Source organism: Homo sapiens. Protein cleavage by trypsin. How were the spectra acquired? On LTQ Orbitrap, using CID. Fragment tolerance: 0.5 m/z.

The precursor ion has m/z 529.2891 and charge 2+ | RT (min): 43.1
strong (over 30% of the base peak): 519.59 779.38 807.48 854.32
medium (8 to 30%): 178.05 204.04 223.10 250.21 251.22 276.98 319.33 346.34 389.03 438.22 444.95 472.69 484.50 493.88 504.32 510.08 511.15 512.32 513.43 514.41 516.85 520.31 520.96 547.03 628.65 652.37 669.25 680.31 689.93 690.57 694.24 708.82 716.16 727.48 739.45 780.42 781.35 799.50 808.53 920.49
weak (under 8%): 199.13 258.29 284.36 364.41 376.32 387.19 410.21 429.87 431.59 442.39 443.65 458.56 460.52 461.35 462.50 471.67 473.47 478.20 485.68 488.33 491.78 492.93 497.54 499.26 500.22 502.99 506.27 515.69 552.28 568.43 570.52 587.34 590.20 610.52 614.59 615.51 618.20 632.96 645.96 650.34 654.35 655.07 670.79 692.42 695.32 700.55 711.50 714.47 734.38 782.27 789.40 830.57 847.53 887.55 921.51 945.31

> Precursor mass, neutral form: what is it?
The m/z less the proton mass (1.00728), all multiplied by 2, is 1056.564 Da.

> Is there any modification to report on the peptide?
No modifications to list.

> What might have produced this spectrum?
HILFVEDGK 99%

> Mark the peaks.
807.48 (y7), 854.32 (b7), 223.10 (a2), 251.22 (b2), 520.31 (precursor-H2O++), 920.49 (y8), 204.04 (y2), 808.53 (y7 13C), 511.15 (b4), 694.24 (y6), 739.45 (b6), 547.03 (y5), 921.51 (y8 13C), 789.40 (y7-H2O), 695.32 (y6 13C)

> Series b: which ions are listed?
b2, b4, b6 and b7.

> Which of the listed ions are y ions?
y2, y5, y6, y7 and y8.

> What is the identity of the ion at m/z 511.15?
The ion b4 gives the peak at m/z 511.15; it corresponds to the first 4 residues (HILF), charge 1+.

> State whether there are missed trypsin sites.
No, none.